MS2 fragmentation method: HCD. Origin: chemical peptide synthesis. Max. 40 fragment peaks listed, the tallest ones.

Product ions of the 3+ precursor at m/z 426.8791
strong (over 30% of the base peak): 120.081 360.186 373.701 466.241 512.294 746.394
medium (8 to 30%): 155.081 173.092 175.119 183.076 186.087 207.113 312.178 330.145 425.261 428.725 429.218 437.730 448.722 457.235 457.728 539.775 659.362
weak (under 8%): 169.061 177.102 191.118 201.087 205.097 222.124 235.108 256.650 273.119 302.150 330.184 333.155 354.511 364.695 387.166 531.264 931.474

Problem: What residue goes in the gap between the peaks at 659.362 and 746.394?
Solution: That is a gap of 87.032, so it matches serine (S) (residue mass 87.032).

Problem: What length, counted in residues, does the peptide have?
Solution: It has 11 residues.

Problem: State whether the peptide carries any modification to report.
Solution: None to report.

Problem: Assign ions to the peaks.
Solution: y1 (175.119) | y2 (312.178) | y3 (425.261) | y4 (512.294) | y4++ (256.650) | y5 (659.362) | y5++ (330.184) | y6 (746.394) | y6++ (373.701) | y7++ (437.730) | y8 (931.474) | y8++ (466.241) | y9++ (539.775) | y9+++ (360.186) | b2 (201.087) | y6-H2O++ (364.695) | y7-H2O++ (428.725) | y7-NH3++ (429.218) | y8-H2O++ (457.235) | y8-NH3++ (457.728) | y9-NH3++ (531.264) | b2-H2O (183.076) | b3-H2O (330.145) | b4-H2O (387.166) | a2 (173.092) | internal-FG-CO (177.102) | internal-GQ (186.087) | internal-FG (205.097) | internal-SF-CO (207.113) | internal-SF (235.108) | internal-GQS (273.119) | internal-FGQ (333.155) | Imm-F (120.081)

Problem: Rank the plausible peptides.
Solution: EAFGQSFSIHR [confident, 99%]